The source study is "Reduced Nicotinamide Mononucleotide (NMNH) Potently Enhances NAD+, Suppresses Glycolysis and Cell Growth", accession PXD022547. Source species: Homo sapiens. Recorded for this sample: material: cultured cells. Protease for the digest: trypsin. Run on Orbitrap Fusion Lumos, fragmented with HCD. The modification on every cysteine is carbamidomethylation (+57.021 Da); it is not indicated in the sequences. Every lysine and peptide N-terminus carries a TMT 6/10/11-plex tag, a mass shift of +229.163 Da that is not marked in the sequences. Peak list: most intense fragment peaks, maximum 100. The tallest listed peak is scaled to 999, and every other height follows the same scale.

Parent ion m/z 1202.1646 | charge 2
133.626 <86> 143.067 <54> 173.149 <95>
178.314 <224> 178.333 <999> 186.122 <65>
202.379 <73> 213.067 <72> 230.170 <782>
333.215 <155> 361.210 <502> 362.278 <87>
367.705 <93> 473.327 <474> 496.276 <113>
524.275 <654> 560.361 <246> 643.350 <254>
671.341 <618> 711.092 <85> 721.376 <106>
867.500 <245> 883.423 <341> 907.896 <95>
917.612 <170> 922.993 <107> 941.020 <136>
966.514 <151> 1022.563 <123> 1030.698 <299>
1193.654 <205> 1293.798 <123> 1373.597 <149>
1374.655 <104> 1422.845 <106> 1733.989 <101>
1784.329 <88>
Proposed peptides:
- MYFPDVEFDIKSPK (prob. 0.99)
Formula: C105[13C]12H178N19[15N]3O29S; Theoretical neutral mass: 2402.3164 Da; Bond coverage: 8 of 13; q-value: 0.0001; Source protein: Neuroblast differentiation-associated protein AHNAK (AHNAK, Q09666); Location: 5088-5101
Explained peaks: 230.170 tag ion, 524.275 b2, 671.341 b3, 361.210 b1, 473.327 y2, 883.423 b5, 1030.698 y5, 643.350 a3, 560.361 y3, 1193.654 precursor-NH3²⁺, 917.612 y4, 333.215 a1, 496.276 a2